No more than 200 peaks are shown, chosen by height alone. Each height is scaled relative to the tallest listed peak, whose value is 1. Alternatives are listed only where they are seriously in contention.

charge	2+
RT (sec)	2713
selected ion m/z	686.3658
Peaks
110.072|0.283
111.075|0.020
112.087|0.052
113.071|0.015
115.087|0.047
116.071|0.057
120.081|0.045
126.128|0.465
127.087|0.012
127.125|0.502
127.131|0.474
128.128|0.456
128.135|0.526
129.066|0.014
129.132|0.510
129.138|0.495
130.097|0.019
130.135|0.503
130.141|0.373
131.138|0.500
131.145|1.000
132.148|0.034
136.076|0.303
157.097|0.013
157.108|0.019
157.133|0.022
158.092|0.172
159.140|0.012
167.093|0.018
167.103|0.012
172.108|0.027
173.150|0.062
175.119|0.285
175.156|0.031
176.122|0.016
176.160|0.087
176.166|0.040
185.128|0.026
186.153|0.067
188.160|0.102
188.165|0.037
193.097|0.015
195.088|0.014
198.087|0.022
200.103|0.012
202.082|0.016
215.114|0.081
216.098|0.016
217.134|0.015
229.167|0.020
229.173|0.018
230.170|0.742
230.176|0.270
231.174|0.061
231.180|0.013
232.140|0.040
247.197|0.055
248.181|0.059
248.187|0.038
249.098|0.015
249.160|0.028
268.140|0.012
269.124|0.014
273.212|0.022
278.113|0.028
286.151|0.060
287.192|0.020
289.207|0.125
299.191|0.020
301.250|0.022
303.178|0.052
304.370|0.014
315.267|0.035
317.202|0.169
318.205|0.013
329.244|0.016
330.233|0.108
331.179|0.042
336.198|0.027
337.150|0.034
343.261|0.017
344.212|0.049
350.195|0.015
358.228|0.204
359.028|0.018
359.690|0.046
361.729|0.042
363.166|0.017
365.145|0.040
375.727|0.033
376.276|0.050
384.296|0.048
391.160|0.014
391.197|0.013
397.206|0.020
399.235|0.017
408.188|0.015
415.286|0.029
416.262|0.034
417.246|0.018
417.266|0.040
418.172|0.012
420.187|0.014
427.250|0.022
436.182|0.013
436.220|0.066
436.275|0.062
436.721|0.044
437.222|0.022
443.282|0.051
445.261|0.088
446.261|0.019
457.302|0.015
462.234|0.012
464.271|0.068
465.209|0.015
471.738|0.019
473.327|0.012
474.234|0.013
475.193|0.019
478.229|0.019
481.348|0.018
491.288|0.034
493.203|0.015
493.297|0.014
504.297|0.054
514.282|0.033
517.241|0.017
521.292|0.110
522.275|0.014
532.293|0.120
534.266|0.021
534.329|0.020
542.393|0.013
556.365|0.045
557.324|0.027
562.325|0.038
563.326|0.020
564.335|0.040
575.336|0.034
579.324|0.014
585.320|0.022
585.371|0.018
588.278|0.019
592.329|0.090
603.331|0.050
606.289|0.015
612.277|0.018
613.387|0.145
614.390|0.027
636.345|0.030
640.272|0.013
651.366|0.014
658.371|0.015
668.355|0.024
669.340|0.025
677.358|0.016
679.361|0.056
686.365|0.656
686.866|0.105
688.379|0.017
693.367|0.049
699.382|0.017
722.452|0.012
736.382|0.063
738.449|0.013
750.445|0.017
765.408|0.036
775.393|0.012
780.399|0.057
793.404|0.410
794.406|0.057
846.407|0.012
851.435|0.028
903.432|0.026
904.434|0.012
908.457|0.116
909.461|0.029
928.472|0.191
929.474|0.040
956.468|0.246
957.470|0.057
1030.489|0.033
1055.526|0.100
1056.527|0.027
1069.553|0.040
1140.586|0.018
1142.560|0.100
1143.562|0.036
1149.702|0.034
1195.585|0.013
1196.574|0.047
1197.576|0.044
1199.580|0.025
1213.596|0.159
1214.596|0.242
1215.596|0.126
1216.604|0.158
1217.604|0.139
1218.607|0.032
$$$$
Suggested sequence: (tmt)-SFGASGGYIAGR, almost certain, 99%
Calculated mass: 1370.7146 Da | Explained intensity: 68% | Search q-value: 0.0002 | From protein: Serine palmitoyltransferase 3 (SPTLC3, Q9NUV7) | Location: 372-383 | Neutral mass: 1370.717 Da | Residues the ladder does not order: none
Peak identities: Imm-R-NH3 112.09, Imm-F 120.08, reporter 126.13, reporter 127.13, reporter 127.13, reporter 128.13, reporter 128.14, reporter 129.13, reporter 129.14, reporter 130.14, reporter 130.14, reporter 131.14, reporter 131.15, reporter M+1 132.15, Imm-Y 136.08, y(1)-H2O+ 157.11, y(1)-NH3+ 158.09, y(1)+ 175.12, y(1)+ M+1 176.12, int(GAS-H2O) 198.09, int(SGG) 202.08, y(2)-NH3+ 215.11, int(GAS) 216.10, whole tag 230.17, whole tag M+1 231.17, y(2)+ 232.14, int(GGY) 278.11, y(3)-NH3+ 286.15, a(1)+ 289.21, y(3)+ 303.18, b(1)+ 317.20, b(1)+ M+1 318.21, int(FGAS) 363.17, int(SGGY) 365.15, int(GGYI) 391.20, y(4)-NH3+ 399.24, y(4)+ 416.26, a(2)+ 436.28, b(2)+ 464.27, a(3)+ 493.30, b(3)+ 521.29, a(4)+ 564.34, y(5)+ 579.32, b(4)+ 592.33, y(6)+ 636.35, a(5)+ 651.37, p-H2O++ 677.36, b(5)+ 679.36, p++ 686.37, p++ M+1 686.87, y(7)+ 693.37, b(6)+ 736.38, a(7)+ 765.41, b(7)-H2O+ 775.39, y(8)+ 780.40, b(7)+ 793.40, b(7)+ M+1 794.41, y(9)+ 851.44, y(10)+ 908.46, y(10)+ M+1 909.46, a(8)+ 928.47, a(8)+ M+1 929.47, b(8)+ 956.47, b(8)+ M+1 957.47, y(11)+ 1055.53, y(11)+ M+1 1056.53, b(9)+ 1069.55, b(10)+ 1140.59

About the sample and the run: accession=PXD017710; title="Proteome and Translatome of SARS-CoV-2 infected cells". The sample was obtained from Homo sapiens. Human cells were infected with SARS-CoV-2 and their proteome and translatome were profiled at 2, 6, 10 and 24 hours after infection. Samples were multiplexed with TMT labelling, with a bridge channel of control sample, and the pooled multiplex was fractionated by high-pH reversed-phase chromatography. Sample conditions: run type: fraction series; material: cells; fraction: 5. Protease: trypsin. Acquisition: HCD on Q Exactive HF.